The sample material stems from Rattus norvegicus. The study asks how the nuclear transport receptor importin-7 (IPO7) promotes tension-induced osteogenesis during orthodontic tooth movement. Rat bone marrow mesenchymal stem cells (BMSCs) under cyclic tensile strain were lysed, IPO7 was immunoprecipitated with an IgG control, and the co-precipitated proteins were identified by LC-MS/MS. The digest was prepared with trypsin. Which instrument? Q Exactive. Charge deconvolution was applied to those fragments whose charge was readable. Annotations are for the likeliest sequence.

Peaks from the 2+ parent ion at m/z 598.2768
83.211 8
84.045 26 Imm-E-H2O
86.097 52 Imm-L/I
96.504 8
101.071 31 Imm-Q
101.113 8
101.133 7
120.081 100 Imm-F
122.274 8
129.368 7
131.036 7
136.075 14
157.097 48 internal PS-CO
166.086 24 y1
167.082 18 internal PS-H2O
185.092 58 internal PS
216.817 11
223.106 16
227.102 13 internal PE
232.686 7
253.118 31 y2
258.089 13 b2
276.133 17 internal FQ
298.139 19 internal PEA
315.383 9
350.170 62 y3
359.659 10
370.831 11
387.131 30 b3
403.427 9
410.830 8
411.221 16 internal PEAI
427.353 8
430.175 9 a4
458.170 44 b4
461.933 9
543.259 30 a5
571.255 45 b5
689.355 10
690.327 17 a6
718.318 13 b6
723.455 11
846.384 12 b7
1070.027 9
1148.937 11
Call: C(+57.02)PEAIFQPSF
Estimated confidence: low
Alternative assignments: C(+57.02)PEALFQPSF [low]
Mass alone cannot separate the I and L versions.
Precursor neutral mass: 1194.539 Da